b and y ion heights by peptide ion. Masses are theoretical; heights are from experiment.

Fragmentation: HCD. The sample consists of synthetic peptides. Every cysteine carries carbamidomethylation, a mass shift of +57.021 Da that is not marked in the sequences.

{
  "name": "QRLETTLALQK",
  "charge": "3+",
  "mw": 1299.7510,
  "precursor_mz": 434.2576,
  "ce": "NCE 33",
  "peak_mz": [147.113,230.150,264.150,275.171,285.167,286.692,314.674,388.255,398.251,459.293,527.294,572.377,586.854,628.341,673.424,729.389,774.472,842.473,913.510],
  "height": [180,20,50,330,110,30,30,400,80,1000,480,480,10,250,160,300,40,40,30],
  "label": ["y1","y4(2+)","b4(2+)","y2","b2","y5(2+)","b5(2+)","y3","b3","y4","b4","y5","y10(2+)","b5","y6","b6","y7","b7","b8"]
}

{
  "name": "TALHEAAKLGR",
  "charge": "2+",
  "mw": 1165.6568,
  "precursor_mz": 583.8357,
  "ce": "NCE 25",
  "peak_mz": [173.092,175.119,232.140,286.176,345.224,423.235,441.251,473.319,497.793,533.312,544.357,552.278,615.394,623.315,694.352,744.436,822.447,881.495,935.531,992.552,994.579],
  "height": [160,50,80,50,110,280,1000,120,800,120,190,240,490,110,100,610,50,320,40,20,60],
  "label": ["b2","y1","y2","b3","y3","b4","y8(2+)","y4","y9(2+)","y10(2+)","y5","b5","y6","b6","b7","y7","b8","y8","b9","b10","y9"]
}

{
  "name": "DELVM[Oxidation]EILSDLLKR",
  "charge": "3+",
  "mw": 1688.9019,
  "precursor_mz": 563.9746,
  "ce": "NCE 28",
  "peak_mz": [175.119,245.077,303.214,358.161,366.224,422.766,457.229,479.308,529.382,543.830,617.347,644.409,666.881,723.423,731.441,787.945,844.525,957.609,1086.652,1233.687],
  "height": [50,740,20,290,40,40,60,80,40,130,930,30,1000,940,160,30,160,70,50,30],
  "label": ["y1","b2","y2","b3","y6(2+)","y7(2+)","b4","y8(2+)","y4","y9(2+)","y10(2+)","y5","y11(2+)","y12(2+)","y6","y13(2+)","y7","y8","y9","y10"]
}

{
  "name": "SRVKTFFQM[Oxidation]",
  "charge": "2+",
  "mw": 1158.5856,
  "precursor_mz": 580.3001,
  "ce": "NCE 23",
  "peak_mz": [166.053,244.140,294.112,343.209,441.180,471.304,497.777,588.249,689.296,719.420,866.488,916.460,994.547],
  "height": [650,180,430,80,300,410,1000,170,190,400,720,80,700],
  "label": ["y1","b2","y2","b3","y3","b4","b8(2+)","y4","y5","b6","b7","y7","b8"]
}

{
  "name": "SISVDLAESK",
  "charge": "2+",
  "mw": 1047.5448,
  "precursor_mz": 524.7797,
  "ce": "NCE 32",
  "peak_mz": [147.113,201.123,234.145,288.155,363.187,387.224,434.225,547.309,662.336,761.404,848.436],
  "height": [80,380,130,70,90,20,130,140,280,120,1000],
  "label": ["y1","b2","y2","b3","y3","b4","y4","y5","y6","y7","y8"]
}

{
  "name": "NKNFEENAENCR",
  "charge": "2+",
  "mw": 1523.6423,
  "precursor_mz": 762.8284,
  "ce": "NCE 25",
  "peak_mz": [243.145,357.188,449.193,504.257,578.235,633.299,649.272,705.807,762.342,763.315,892.358,1021.400,1168.469,1282.512],
  "height": [40,20,20,10,10,10,10,30,30,1000,30,40,50,100],
  "label": ["b2","b3","y3","b4","y4","b5","y5","y11(2+)","b6","y6","y7","y8","y9","y10"]
}

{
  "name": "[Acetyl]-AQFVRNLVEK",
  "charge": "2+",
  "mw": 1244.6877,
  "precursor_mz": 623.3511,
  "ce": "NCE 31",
  "peak_mz": [147.113,242.114,276.155,322.679,375.224,379.701,389.182,429.264,436.243,485.777,488.250,502.798,550.298,566.827,602.351,644.352,758.394,857.520,871.478,970.547,1004.589,1099.589,1132.647],
  "height": [580,370,690,10,210,150,170,20,180,50,30,120,10,250,100,110,410,150,520,1000,170,640,10],
  "label": ["y1","b2","y2","b5(2+)","y3","b6(2+)","b3","y7(2+)","b7(2+)","b8(2+)","b4","y8(2+)","b9(2+)","y9(2+)","y5","b5","b6","y7","b7","b8","y8","b9","y9"]
}

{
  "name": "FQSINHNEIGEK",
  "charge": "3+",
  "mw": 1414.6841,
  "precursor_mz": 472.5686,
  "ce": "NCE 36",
  "peak_mz": [147.113,276.155,333.177,413.706,446.261,470.728,527.270,570.786,575.304,689.346,826.405,940.448],
  "height": [980,70,1000,250,390,250,40,240,220,510,270,310],
  "label": ["y1","y2","y3","y7(2+)","y4","y8(2+)","y9(2+)","y10(2+)","y5","y6","y7","y8"]
}

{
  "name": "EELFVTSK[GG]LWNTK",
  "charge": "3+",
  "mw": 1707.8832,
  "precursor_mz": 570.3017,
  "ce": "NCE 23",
  "peak_mz": [147.113,248.160,259.092,331.187,362.203,372.177,452.256,495.772,546.296,548.283,595.830,618.313,661.367,669.364,725.906,790.428,903.505,990.537,1091.584],
  "height": [80,40,90,20,80,30,150,230,900,360,1000,40,270,670,390,30,30,40,60],
  "label": ["y1","y2","b2","y5(2+)","y3","b3","y6(2+)","y7(2+)","y8(2+)","y4","y9(2+)","b5","y5","y10(2+)","y11(2+)","y12(2+)","y6","y7","y8"]
}

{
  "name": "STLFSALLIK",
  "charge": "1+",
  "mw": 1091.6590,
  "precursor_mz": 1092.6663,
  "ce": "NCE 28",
  "peak_mz": [260.197,302.171,373.281,449.239,486.365,536.271,557.402,607.309,644.434,720.393,791.503,833.477,946.561],
  "height": [70,110,290,100,480,90,180,630,270,1000,140,800,270],
  "label": ["y2","b3","y3","b4","y4","b5","y5","b6","y6","b7","y7","b8","b9"]
}

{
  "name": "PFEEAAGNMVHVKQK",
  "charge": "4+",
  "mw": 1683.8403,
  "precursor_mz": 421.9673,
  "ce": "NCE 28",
  "peak_mz": [147.113,245.128,275.171,320.200,347.527,369.735,371.206,374.171,403.266,435.255,492.276,502.335,503.214,520.787,556.306,574.251,591.824,639.394,645.288,738.462,869.503],
  "height": [240,140,50,50,10,70,70,230,60,150,200,70,460,1000,450,370,30,170,10,90,30],
  "label": ["y1","b2","y2","y5(2+)","y9(3+)","y6(2+)","y10(3+)","b3","y3","y7(2+)","y8(2+)","y4","b4","y9(2+)","y10(2+)","b5","y11(2+)","y5","b6","y6","y7"]
}

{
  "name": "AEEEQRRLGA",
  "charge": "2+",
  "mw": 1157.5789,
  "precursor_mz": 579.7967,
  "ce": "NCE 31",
  "peak_mz": [147.076,201.087,350.714,415.236,416.262,450.220,479.757,544.278],
  "height": [60,260,270,210,60,150,590,1000],
  "label": ["y2","b2","y6(2+)","y7(2+)","y4","b7(2+)","y8(2+)","y9(2+)"]
}

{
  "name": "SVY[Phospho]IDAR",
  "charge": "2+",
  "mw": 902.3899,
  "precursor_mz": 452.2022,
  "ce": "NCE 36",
  "peak_mz": [175.119,187.108,246.156,361.183,408.686,430.137,474.267,717.297,816.365],
  "height": [200,140,1000,130,20,50,110,550,20],
  "label": ["y1","b2","y2","y3","y6(2+)","b3","y4","y5","y6"]
}

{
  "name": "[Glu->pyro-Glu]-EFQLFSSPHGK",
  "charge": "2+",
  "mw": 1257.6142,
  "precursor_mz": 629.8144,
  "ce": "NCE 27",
  "peak_mz": [147.113,204.134,259.108,341.193,380.193,387.166,436.735,438.246,500.250,500.764,525.278,612.310,647.319,734.351,759.378,872.462,1055.495,1112.516],
  "height": [20,90,70,50,10,1000,40,160,340,40,140,610,80,20,620,210,40,10],
  "label": ["y1","y2","b2","y3","y7(2+)","b3","y8(2+)","y4","b4","y9(2+)","y5","y6","b5","b6","y7","y8","b9","b10"]
}